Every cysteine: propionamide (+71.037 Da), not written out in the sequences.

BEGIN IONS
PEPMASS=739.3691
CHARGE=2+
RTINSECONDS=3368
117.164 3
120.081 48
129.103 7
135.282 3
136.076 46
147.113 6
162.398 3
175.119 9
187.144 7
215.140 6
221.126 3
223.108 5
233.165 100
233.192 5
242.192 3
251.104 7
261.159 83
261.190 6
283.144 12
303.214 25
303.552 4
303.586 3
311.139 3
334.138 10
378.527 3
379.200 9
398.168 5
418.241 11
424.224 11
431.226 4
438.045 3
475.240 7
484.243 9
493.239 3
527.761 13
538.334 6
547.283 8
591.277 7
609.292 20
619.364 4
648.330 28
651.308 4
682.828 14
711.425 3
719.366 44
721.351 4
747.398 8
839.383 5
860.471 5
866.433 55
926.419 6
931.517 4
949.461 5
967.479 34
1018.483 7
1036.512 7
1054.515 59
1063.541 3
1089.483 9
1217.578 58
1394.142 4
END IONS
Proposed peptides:
#1 LFYSTFATEDRK, 99%
Formula: C68H100N16O21
Share of listed intensity explained: 81%
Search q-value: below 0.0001
Taxon: Bos taurus
Observed mass: 1476.724 Da
Identified fragments: immonium F = 120.081, y1-H2O = 129.103, immonium Y = 136.076, y1 = 147.113, int(YS-CO) = 223.108, a2 = 233.165, int(YS) = 251.104, b2 = 261.159, int(FY-CO) = 283.144, y2 = 303.214, int(FY) = 311.139, int(FYS) = 398.168, y3 = 418.241, b3 = 424.224, y8-H2O²⁺ = 475.240, y8²⁺ = 484.243, b4-H2O = 493.239, y9²⁺ = 527.761, y4 = 547.283, y10²⁺ = 609.292, y5 = 648.330, y11²⁺ = 682.828, y6 = 719.366, y7 = 866.433, y8 = 967.479, y9-H2O = 1036.512, y9 = 1054.515, y10 = 1217.578

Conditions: Sample origin: Bos taurus. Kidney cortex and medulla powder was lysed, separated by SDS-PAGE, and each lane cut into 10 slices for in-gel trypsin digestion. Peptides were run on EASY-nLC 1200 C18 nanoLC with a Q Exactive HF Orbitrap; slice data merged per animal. Recorded for this sample: strain: German Holstein; material: kidney cortex and medulla; medium: total mixed ration, 15% crude protein. Digest: trypsin. What were the spectra measured on? Q Exactive HF.